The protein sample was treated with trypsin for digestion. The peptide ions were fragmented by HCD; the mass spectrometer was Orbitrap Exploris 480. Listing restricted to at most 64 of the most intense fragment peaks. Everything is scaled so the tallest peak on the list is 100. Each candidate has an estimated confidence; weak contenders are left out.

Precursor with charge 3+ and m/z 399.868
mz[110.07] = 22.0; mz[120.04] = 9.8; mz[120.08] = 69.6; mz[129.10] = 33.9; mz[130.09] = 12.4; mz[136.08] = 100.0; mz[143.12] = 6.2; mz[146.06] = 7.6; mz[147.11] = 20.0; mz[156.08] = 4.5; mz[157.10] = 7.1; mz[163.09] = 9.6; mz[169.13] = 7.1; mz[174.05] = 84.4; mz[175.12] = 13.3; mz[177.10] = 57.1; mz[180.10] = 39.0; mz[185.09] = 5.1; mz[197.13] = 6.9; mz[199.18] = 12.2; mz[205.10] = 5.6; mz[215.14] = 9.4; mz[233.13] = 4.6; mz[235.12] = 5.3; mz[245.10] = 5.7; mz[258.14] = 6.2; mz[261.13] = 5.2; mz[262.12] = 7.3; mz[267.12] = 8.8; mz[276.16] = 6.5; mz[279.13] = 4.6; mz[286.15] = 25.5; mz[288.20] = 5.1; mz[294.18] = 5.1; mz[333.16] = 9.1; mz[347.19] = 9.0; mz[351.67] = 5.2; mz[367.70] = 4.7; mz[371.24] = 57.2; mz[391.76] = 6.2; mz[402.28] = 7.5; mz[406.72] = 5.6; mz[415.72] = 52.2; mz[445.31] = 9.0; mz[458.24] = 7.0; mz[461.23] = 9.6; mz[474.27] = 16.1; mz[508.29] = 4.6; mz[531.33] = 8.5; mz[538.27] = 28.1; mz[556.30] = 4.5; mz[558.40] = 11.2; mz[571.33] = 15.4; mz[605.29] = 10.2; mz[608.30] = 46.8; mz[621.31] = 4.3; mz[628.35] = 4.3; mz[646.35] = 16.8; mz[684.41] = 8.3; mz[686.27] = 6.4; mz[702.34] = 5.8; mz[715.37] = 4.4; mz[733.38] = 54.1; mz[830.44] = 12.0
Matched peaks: 147.11 y1 +K, 402.28 y3 +VR, 531.33 y4 +E, 646.35 y5 +D, 733.38 y6 +S, 830.44 y7 +P, 415.72 y7++, 205.10 b2 +GF, 129.10 y1-H2O, 130.09 y1-NH3, 715.37 y6-H2O, 406.72 y7-H2O++, 177.10 a2, 120.08 immonium F, 136.08 immonium Y
Sequence: GFYPSDEVRK (0.99)
Modified residues: none
Theoretical neutral mass: 1196.5826 Da
Cleavages seen: 7 of 9
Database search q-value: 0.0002
Cleavage: one end was not made by the enzyme
Order not fixed by the main ion series: G1-F2, V8-R9